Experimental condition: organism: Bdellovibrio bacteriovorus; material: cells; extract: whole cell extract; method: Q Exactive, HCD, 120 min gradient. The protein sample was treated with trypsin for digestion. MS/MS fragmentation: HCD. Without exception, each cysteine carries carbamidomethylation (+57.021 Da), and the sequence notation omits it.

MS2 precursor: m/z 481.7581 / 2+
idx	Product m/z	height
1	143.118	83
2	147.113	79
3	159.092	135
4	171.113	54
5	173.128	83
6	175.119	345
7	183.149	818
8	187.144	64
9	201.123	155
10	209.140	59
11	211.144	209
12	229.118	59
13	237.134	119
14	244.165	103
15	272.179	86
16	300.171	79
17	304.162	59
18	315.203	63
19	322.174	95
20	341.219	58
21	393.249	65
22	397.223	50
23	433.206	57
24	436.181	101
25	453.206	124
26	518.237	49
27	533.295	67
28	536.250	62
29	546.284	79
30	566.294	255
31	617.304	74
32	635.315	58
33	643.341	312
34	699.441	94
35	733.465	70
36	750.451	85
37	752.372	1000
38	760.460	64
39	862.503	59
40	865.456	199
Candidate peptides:
#1 PIWIYDR	secure
Modifications: none
Formula: C47H67N11O11
Mass error: -0.5 ppm
Intensity explained: 58%
Order taken from the database: Y5-D6
Fragment annotation: 752.372 y(5), 183.149 a(2), 175.119 y(1), 566.294 y(4), 211.144 b(2), 865.456 y(6), 159.092 imm(W), 453.206 y(3), 436.181 y(3)-NH3, 300.171 int IW, 397.223 b(3)